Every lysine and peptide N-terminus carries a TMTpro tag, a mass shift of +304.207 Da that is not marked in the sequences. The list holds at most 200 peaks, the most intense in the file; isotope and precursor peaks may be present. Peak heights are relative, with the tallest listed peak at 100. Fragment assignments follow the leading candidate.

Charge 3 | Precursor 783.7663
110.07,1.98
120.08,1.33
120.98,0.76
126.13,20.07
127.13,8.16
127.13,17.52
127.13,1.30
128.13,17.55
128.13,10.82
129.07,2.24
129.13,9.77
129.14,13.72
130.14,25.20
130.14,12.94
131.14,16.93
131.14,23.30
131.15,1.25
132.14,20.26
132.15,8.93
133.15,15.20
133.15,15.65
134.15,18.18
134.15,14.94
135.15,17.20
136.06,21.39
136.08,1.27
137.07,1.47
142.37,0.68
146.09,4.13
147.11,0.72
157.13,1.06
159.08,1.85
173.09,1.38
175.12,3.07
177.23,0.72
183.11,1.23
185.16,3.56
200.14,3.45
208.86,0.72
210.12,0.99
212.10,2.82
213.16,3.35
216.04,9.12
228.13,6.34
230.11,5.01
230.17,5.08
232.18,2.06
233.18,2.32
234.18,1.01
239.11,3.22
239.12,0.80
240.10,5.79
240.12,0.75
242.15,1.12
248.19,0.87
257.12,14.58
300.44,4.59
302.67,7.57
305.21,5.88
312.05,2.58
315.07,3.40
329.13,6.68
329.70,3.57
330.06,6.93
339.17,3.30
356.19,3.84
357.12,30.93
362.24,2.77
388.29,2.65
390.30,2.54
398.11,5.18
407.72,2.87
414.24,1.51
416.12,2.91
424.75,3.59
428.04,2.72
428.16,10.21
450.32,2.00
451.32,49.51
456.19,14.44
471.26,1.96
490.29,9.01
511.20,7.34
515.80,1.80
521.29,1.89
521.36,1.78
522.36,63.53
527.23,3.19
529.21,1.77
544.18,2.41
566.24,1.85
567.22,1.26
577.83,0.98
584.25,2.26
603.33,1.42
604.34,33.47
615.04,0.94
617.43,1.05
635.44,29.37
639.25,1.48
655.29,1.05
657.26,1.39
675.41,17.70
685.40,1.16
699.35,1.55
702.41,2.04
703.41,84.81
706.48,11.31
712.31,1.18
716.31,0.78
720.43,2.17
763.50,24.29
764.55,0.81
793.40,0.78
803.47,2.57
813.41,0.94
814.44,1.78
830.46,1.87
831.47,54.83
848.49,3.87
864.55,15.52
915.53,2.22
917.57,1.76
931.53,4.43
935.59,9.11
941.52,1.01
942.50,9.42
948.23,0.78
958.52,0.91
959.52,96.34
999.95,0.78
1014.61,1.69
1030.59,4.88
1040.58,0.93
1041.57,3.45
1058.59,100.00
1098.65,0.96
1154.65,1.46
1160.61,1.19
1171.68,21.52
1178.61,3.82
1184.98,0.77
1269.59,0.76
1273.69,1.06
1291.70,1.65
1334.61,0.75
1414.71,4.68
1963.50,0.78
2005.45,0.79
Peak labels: y1 = 451.32; y2 = 522.36; y3 = 635.44; y4 = 706.48; y5 = 763.50; y6 = 864.55; y7 = 935.59; y8 = 1178.61; y9 = 1291.70; b1 = 362.24; b2 = 490.29; b3 = 604.34; b4 = 703.41; b5 = 831.47; b6 = 959.52; b7 = 1058.59; b8 = 1171.68; b9 = 1414.71; y3-18 = 617.43; y7-18 = 917.57; y8-18 = 1160.61; y9-18 = 1273.69; b4-18 = 685.40; b5-17 = 814.44; b6-18 = 941.52; b6-17 = 942.50; b7-18 = 1040.58; b7-17 = 1041.57; b8-17 = 1154.65; a4 = 675.41; a5 = 803.47; a6 = 931.53; a7 = 1030.59; internal-GA = 129.07; internal-TG = 159.08; internal-AT = 173.09; internal-VI-28 = 185.16; internal-VQ-28 = 200.14; internal-ATG-18 = 212.10; internal-VI = 213.16; internal-VQ = 228.13; internal-ATG = 230.11; internal-GAL = 242.15; internal-QQ = 257.12; internal-Y(+79.97)A = 315.07; internal-IY(+79.97)-28 = 329.13; internal-VQQ = 356.19; internal-IY(+79.97) = 357.12; internal-Y(+79.97)AT-18 = 398.11; internal-Y(+79.97)AT = 416.12; internal-IY(+79.97)A = 428.16; internal-VIY(+79.97) = 456.19; internal-VIY(+79.97)A = 527.23; internal-IY(+79.97)AT = 529.21; internal-QVIY(+79.97) = 584.25; imm. Y = 136.08; imm. Y(ph) = 216.04; whole tag = 305.21; reporter = 126.13; reporter = 127.13; reporter = 127.13; reporter = 127.13; reporter = 128.13; reporter = 128.13; reporter = 129.13; reporter = 129.14; reporter = 130.14; reporter = 130.14; reporter = 131.14; reporter = 131.14; reporter = 131.15; reporter = 132.14; reporter = 132.15; reporter = 133.15; reporter = 133.15; reporter = 134.15; reporter = 134.15; reporter = 135.15
Rank 1: GQNVQQVIY(+79.97)ATGALAK, probability 99%
Calculated monoisotopic mass: 2348.2750 Da
Precursor error: +0.9 ppm
Taxon: Homo sapiens

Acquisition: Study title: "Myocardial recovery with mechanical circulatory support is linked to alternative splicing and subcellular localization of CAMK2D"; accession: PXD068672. The sample analysed here came from Homo sapiens. Experimental condition: material: left ventricular myocardium. Protease: trypsin. Measured on Q Exactive HF-X. Note that fragments of known charge are reported as if singly charged.